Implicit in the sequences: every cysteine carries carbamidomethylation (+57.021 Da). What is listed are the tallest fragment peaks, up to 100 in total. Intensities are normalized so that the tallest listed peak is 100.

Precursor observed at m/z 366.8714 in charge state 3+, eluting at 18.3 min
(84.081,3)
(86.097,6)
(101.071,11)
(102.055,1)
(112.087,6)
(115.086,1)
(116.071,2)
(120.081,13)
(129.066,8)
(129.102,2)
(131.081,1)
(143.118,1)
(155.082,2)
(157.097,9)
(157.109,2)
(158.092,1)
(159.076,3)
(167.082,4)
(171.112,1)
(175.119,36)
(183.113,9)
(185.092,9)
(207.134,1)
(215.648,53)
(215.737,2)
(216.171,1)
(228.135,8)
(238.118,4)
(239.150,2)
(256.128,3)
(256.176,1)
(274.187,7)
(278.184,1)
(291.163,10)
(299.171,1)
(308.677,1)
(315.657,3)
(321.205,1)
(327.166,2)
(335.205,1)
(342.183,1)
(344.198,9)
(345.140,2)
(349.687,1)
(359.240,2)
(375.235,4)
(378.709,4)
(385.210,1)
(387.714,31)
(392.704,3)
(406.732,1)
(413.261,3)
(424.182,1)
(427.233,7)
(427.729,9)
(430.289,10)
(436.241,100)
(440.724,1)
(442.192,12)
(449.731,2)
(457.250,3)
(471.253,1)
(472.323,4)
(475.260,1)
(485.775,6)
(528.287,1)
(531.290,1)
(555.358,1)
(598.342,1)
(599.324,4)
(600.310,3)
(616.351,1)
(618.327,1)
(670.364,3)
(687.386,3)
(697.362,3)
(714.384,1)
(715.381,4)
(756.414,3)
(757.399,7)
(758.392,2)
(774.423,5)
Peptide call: GAVPSAADVRR 0.99
Error: -1.6 ppm; Explained intensity: 79%; Bond coverage: 7 of 10; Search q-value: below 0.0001; Source protein: Histidinol dehydrogenase (hisD, Q0RFU6); Species: Frankia alni; Measured neutral mass: 1097.592 Da; Residues whose order the peaks leave open: G1-A2, A7-D8, V9-R10
Marked peaks: 101.071 is a2, 112.087 is immonium R-NH3, 129.066 is b2, 131.081 is SA-CO internal, 143.118 is AV-CO internal, 157.097 is PS-CO internal, 157.109 is y1-H2O, 158.092 is y1-NH3, 159.076 is SA internal, 167.082 is PS-H2O internal, 171.112 is AV internal, 175.119 is y1, 185.092 is PS internal, 207.134 is y3-NH3++, 215.648 is y3++, 228.135 is b3, 238.118 is PSA-H2O internal, 256.128 is PSA internal, 256.176 is VR internal, 291.163 is y8+++, 308.677 is y5++, 327.166 is PSAA internal, 344.198 is y6++, 345.140 is SAAD internal, 378.709 is y7-H2O++, 387.714 is y7++, 413.261 is y3-NH3, 427.233 is y8-H2O++, 427.729 is y8-NH3++, 430.289 is y3, 436.241 is y8++, 442.192 is PSAAD internal, 485.775 is y9++, 528.287 is y4-NH3, 598.342 is y5-H2O, 599.324 is y5-NH3, 616.351 is y5, 670.364 is y6-NH3, 687.386 is y6, 756.414 is y7-H2O, 757.399 is y7-NH3, 774.423 is y7

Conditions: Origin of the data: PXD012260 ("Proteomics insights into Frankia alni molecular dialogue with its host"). Biological source: Frankia alni ACN14a. Sample conditions: strain: ACN14a. The digestion used trypsin. Source instrument: Q Exactive.